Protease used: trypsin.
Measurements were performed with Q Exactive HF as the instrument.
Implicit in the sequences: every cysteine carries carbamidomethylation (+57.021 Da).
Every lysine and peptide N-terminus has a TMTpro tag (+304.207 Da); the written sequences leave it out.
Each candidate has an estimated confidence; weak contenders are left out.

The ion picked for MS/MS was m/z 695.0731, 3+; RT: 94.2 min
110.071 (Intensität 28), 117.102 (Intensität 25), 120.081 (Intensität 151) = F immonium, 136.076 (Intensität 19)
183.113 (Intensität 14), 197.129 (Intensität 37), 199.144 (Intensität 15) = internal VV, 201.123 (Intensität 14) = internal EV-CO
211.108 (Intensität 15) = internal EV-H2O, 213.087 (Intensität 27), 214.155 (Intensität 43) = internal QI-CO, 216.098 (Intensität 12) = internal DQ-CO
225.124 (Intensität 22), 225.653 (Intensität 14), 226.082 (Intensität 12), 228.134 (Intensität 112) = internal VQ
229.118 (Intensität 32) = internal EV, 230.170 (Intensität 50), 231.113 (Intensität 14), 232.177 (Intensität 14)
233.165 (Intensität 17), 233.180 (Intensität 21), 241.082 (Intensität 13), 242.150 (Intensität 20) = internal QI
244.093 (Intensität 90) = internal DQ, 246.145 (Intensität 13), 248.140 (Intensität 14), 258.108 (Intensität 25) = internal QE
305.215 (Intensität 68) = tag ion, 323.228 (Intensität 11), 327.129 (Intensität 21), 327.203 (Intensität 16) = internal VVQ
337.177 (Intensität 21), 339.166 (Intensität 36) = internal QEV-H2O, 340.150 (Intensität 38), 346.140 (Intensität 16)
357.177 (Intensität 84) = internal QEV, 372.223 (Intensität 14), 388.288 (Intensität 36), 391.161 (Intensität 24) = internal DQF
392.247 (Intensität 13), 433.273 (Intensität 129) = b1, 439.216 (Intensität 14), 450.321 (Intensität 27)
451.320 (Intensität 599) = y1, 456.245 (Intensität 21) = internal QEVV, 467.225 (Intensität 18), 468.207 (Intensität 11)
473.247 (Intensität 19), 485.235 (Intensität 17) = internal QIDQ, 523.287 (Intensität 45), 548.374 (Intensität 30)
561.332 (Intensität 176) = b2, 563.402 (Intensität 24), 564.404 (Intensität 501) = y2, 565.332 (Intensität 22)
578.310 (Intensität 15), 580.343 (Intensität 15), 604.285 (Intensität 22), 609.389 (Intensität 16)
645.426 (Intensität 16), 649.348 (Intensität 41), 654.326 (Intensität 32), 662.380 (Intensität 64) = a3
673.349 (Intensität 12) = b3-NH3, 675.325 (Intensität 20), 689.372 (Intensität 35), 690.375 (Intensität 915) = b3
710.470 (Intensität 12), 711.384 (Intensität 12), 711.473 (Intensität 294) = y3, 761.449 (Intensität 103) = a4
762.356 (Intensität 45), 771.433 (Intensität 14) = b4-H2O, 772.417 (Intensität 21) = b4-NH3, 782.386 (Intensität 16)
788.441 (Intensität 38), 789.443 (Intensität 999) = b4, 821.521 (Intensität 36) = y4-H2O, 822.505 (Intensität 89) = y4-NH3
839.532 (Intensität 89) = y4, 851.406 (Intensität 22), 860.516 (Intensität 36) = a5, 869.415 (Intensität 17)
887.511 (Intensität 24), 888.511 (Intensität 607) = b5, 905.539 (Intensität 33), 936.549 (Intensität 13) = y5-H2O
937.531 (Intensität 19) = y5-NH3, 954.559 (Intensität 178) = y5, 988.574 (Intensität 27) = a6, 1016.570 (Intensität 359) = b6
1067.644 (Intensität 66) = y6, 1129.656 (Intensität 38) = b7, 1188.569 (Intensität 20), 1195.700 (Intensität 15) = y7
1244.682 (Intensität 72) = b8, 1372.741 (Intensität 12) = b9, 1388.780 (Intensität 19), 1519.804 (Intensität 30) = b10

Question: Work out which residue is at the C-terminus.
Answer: Lysine, K.

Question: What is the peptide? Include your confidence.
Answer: QQEVVQIDQFLK
Estimated probability: 0.99